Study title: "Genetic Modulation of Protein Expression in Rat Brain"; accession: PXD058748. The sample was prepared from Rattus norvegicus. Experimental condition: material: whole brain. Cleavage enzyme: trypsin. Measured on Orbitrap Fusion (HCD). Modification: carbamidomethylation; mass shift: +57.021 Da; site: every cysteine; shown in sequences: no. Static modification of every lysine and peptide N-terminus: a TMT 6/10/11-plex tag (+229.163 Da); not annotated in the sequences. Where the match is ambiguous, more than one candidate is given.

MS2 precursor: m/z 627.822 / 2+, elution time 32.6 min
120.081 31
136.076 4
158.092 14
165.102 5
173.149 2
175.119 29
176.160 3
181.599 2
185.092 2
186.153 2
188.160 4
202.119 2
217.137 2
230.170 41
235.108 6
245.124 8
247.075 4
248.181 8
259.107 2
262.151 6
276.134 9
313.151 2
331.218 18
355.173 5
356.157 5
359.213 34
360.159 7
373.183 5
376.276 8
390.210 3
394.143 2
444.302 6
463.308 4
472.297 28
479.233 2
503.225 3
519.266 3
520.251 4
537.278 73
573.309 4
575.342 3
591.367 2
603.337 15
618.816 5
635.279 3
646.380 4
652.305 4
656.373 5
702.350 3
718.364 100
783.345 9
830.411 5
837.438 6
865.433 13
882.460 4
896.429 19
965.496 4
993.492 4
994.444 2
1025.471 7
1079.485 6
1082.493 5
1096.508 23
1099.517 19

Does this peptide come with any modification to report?
No, none to report.

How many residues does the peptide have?
It contains 8 residues.

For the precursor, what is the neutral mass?
1253.629 Da = 2 × (m/z − 1.00728).

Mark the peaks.
y1+ +R at 175.119, y2+ +S at 262.151, y3+ +Q at 390.210, y4+ +F at 537.278, y5+ +D at 652.305, y6+ +M at 783.345, y7+ +L at 896.429, b1+ +E at 359.213, b2+ +L at 472.297, b3+ +M at 603.337, b4+ +D at 718.364, b5+ +F at 865.433, b6+ +Q at 993.492, y1-NH3+ at 158.092, y2-NH3+ at 245.124, y3-NH3+ at 373.183, y4-H2O+ at 519.266, y4-NH3+ at 520.251, y5-NH3+ at 635.279, a1+ at 331.218, a2+ at 444.302, a3+ at 575.342, a5+ at 837.438, a6+ at 965.496, p-H2O++ at 618.816, internal-MD at 247.075, internal-FQ at 276.134, internal-LMD at 360.159, internal-MDF at 394.143, Imm-F at 120.081, intact tag at 230.170

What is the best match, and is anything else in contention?
ELMDFQSR 99%

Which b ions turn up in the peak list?
b1, b2, b3, b4, b5 and b6.

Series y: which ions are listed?
y1, y2, y3, y4, y5, y6 and y7.

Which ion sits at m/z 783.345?
m/z 783.345 represents y6+, namely the last 6 residues (MDFQSR), charge 1+.

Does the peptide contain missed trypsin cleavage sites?
Missed sites: 0.